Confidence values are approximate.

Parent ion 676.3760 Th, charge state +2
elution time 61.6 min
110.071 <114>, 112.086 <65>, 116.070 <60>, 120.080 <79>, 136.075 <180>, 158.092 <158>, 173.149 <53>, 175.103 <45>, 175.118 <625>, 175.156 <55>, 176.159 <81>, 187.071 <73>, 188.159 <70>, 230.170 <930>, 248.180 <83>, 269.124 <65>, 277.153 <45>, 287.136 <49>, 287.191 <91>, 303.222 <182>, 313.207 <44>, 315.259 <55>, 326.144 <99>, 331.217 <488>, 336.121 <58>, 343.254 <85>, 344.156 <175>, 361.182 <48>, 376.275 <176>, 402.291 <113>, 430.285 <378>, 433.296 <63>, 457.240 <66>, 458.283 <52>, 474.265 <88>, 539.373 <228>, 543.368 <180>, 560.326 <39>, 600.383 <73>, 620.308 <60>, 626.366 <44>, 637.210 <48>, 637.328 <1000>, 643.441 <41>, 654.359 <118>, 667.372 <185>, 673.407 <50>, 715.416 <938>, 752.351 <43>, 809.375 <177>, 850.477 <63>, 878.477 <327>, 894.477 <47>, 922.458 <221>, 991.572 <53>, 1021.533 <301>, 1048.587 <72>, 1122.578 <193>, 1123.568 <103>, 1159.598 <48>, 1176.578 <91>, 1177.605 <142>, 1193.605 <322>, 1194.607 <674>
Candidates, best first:
* [+229.1629]-TVIGDYLGER (firm)
PTMs: a TMT 6/10/11-plex tag on the N-terminus
Error: +2.1 ppm
Observed mass: 1350.737 Da
Order taken from the database: none
Ions assigned: 112.086 is imm R-NH3, 136.075 is imm Y, 158.092 is y1-NH3, 175.118 is y1, 187.071 is internal-GE, 230.170 is intact tag, 277.153 is internal-YL, 287.136 is y2-NH3, 303.222 is a1, 331.217 is b1, 336.121 is internal-GDY, 344.156 is y3-NH3, 361.182 is y3, 402.291 is a2, 430.285 is b2, 457.240 is y4-NH3, 474.265 is y4, 543.368 is b3, 600.383 is b4, 620.308 is y5-NH3, 637.328 is y5, 667.372 is precursor-H2O++, 715.416 is b5, 752.351 is y6, 809.375 is y7, 878.477 is b6, 922.458 is y8, 991.572 is b7, 1021.533 is y9, 1048.587 is b8

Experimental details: Organisms in this study: Homo sapiens and Mus musculus. Sample details: method: TMT isobaric labelling, high pH reversed-phase fractionation, nanoLC-MS/MS DDA; fraction: fraction 11. Proteolysis: trypsin. Fragmentation type: HCD.